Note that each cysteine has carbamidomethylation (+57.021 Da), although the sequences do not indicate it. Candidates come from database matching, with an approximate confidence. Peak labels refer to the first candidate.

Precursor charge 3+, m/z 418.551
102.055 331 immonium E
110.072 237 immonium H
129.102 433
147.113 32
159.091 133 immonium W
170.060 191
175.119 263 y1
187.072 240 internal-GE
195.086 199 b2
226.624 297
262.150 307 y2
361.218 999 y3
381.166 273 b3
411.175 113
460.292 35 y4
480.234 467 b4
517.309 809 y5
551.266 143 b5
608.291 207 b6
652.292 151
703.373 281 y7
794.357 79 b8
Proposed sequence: HGWVAGEGVVSR (confidence 0.99)
Chemical formula: C55H84N18O16
Explained intensity: 80%
Protein match: Membrane-bound lytic murein transglycosylase B (mltB, Q88DM0)
Position in protein: 245-256
Precursor neutral mass: 1252.631 Da
Order taken from the database: H1-G2

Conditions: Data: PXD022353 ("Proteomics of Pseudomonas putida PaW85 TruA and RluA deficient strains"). The material is from Pseudomonas putida KT2440. Sample conditions: strain: PaW85 (KT2440 isogenic); material: whole cells; genotype: truA deletion; medium: M9 glucose + casamino acids; time: mid-log phase. For digestion, trypsin was used. MS instrument: LTQ Orbitrap XL.